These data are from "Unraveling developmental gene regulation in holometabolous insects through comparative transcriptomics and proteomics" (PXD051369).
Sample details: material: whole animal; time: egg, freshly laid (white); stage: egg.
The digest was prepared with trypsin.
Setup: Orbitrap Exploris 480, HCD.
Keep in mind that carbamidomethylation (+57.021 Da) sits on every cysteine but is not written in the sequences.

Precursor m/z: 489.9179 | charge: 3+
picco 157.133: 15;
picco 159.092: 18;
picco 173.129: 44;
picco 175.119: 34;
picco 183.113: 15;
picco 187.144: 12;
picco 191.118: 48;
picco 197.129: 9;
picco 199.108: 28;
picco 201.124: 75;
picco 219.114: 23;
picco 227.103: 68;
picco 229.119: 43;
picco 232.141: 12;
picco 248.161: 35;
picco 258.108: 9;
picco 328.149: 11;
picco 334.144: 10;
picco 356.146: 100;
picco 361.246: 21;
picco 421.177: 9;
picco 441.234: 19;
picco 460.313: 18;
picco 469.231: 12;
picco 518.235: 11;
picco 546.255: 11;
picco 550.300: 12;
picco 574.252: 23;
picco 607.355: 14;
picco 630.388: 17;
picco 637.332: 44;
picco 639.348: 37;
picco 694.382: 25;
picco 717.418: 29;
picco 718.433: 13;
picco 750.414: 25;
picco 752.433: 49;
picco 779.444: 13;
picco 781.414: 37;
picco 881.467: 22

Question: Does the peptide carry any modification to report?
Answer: Yes (oxidation on M9).

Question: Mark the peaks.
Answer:
mz,ion
248.161,y2 +TK
361.246,y3 +L
460.313,y4 +V
607.355,y5 +M[+15.9949]
694.382,y6 +S
781.414,y7 +S
219.114,b2 +FA
574.252,b5 +PEE
630.388,y6-CH4SO
717.418,y7-CH4SO
191.118,a2
546.255,a5
334.144,int(SM[+15.9949]V)
356.146,int(PEE)
421.177,int(SSM[+15.9949]V)
469.231,int(PEEI)

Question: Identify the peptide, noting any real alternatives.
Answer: FAPEEISSM[+15.9949]VLTK
Confidence in the match: 99%
Not ruled out: none found

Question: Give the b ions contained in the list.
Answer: b2 and b5.